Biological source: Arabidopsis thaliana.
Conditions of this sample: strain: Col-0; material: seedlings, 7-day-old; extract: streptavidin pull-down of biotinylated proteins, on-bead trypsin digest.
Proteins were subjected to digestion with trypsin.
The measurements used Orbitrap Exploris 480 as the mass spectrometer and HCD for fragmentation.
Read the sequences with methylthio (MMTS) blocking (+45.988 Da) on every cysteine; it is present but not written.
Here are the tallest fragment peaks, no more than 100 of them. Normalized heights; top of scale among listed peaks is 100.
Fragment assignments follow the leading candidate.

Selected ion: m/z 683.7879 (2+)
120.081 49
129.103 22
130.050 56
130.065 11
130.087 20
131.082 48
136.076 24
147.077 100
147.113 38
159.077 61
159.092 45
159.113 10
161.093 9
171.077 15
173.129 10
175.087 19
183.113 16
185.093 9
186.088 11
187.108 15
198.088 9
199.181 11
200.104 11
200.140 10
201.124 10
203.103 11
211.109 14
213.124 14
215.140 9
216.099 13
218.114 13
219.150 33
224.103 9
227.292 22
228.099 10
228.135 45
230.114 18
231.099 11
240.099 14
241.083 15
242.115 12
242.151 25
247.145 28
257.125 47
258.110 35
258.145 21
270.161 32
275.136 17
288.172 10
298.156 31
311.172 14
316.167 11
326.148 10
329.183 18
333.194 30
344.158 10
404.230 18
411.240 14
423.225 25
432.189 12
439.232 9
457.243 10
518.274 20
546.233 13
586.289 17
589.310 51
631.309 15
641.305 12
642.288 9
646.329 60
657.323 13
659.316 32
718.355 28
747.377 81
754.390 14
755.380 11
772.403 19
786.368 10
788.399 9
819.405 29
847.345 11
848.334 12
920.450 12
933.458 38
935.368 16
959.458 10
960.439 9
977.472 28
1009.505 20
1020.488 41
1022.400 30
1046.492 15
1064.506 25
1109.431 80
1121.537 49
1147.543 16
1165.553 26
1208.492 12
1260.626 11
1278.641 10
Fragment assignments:
| m/z | ion |
|---|---|
| 120.081 | immonium F |
| 129.103 | y1-H2O |
| 130.087 | y1-NH3 |
| 131.082 | a2 |
| 136.076 | immonium Y |
| 147.113 | y1 |
| 159.077 | b2 |
| 258.145 | b3 |
| 423.225 | y3 |
| 586.289 | y4 |
| 657.323 | y5 |
| 786.368 | y6 |
| 935.368 | y7 |
| 1022.400 | y8 |
| 1109.431 | y9 |
| 1208.492 | y10 |
Shortlist:
1. SAVSSCEAYFEK (confidence 0.99)
Modifications: only the fixed ones; Calculated monoisotopic mass: 1365.5581 Da; Precursor error: +2.3 ppm; Matched intensity: 22%; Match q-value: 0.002; Residues the ladder does not order: S1-A2, F10-E11